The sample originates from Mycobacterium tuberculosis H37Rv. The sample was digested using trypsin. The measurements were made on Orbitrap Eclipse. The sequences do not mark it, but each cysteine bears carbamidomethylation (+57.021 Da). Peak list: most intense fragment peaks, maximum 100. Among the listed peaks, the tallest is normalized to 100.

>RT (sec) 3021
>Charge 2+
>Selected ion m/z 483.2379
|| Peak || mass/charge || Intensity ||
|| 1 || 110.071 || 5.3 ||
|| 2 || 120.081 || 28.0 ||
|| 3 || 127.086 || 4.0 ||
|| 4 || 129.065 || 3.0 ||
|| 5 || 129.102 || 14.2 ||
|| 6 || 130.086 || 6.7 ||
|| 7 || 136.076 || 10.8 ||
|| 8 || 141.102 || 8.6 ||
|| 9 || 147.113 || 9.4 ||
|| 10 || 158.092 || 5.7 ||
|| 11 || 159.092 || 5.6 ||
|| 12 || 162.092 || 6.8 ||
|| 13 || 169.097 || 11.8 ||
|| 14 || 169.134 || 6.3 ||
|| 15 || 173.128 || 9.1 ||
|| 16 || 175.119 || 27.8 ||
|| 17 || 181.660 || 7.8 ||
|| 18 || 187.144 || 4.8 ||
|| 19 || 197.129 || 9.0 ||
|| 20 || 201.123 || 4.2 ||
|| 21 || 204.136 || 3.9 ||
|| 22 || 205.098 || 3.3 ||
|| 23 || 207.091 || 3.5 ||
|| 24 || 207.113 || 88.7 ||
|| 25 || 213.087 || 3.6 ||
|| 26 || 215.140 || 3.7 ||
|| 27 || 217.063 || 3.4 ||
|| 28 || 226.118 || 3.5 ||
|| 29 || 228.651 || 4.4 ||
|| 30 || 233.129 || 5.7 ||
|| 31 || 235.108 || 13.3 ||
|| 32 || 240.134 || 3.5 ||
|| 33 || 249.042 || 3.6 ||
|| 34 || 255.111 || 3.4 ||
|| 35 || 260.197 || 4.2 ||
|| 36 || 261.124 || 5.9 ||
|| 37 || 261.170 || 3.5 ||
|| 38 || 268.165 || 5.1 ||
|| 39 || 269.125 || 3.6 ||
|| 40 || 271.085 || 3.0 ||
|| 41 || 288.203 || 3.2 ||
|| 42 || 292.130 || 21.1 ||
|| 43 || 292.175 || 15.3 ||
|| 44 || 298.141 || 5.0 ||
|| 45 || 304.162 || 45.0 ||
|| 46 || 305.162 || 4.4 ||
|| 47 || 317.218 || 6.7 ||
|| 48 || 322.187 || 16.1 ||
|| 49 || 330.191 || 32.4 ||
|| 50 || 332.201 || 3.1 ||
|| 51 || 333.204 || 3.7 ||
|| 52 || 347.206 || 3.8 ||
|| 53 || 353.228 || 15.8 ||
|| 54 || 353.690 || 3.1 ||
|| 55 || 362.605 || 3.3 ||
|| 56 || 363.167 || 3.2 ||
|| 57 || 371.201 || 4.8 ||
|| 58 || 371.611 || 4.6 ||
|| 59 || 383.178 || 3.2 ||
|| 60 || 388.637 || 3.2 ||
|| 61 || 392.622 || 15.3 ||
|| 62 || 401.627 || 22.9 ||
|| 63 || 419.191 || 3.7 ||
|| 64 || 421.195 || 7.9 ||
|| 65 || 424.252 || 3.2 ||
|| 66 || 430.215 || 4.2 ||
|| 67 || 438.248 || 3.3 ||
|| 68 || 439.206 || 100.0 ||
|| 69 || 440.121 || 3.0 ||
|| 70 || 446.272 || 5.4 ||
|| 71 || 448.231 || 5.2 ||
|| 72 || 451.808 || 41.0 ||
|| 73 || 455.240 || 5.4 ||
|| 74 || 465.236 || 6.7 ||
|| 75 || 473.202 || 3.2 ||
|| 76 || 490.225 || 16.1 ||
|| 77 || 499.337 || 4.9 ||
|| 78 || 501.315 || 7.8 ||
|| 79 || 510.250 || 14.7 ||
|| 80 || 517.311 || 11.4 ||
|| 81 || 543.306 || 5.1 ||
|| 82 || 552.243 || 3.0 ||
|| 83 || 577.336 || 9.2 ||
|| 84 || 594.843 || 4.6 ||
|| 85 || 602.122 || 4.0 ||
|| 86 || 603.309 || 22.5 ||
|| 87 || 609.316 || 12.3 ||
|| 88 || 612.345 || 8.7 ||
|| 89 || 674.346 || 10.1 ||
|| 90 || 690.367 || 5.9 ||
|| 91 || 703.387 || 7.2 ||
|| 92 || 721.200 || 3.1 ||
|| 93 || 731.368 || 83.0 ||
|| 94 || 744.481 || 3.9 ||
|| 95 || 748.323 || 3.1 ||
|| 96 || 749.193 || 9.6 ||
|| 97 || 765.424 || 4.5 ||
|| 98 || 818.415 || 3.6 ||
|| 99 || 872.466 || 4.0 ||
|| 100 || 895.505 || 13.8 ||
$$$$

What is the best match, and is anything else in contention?
SFGAIADER 0.99

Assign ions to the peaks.
207.113 a2; 731.368 y7; 304.162 y2; 120.081 immonium F; 175.119 y1; 603.309 y5; 292.130 b3; 490.225 y4; 235.108 b2; 674.346 y6; 158.092 y1-NH3; 419.191 y3; 363.167 b4; 473.202 y4-NH3

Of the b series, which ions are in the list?
b2, b3 and b4.